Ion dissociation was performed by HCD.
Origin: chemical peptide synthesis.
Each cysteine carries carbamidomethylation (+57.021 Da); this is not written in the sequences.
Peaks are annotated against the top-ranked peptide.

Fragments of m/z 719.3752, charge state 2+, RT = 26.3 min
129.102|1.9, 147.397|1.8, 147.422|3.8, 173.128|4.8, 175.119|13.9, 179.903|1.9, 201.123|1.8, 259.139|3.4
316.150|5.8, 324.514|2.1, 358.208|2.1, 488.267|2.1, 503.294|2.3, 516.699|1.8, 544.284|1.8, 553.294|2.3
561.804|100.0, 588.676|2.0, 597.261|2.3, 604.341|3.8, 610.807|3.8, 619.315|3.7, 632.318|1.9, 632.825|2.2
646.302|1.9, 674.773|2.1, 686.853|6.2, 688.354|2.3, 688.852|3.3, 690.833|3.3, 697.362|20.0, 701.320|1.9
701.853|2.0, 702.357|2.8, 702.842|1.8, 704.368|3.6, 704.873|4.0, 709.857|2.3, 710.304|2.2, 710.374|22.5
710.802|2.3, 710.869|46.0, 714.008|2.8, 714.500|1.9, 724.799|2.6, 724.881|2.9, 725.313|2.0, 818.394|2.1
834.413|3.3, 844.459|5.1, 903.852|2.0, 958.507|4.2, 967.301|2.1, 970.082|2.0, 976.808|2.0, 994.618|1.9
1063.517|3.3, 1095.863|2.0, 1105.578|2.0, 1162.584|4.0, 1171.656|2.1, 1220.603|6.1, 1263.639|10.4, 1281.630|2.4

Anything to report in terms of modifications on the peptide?
No, none to report.

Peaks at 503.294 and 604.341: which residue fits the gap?
The difference is 101.047, which corresponds to threonine (T), residue mass 101.048.

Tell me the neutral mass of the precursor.
In daltons, 1436.736, from (m/z − 1.00728) × 2.

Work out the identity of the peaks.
[(173.128, "a2+"), (175.119, "y1+"), (201.123, "b2+"), (259.139, "y2-NH3+"), (316.150, "b3+"), (358.208, "y3-NH3+"), (488.267, "y8++"), (503.294, "y4+"), (553.294, "y9-NH3++"), (561.804, "y9++"), (604.341, "y5+"), (610.807, "y10-NH3++"), (619.315, "y10++"), (632.318, "b11++"), (632.825, "b11++ isotope"), (710.374, "parent-H2O++"), (710.869, "parent-NH3++"), (834.413, "b7+"), (844.459, "y7-NH3+"), (958.507, "y8-NH3+"), (1063.517, "b9+"), (1105.578, "y9-NH3+"), (1162.584, "b10+"), (1220.603, "y10-NH3+"), (1263.639, "b11+")]

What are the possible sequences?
{"SLDFNTRTQVTR": "very high"}

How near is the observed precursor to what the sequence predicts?
The m/z should be 719.3759 in theory, so the error is -0.9 ppm.

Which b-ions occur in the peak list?
b2, b3, b7, b9, b10 and b11.

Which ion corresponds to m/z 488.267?
Peak at m/z 488.267, assigned y8++: the last 8 residues (NTRTQVTR), charge 2+.

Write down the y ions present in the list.
y1, y4, y5, y8, y9 and y10.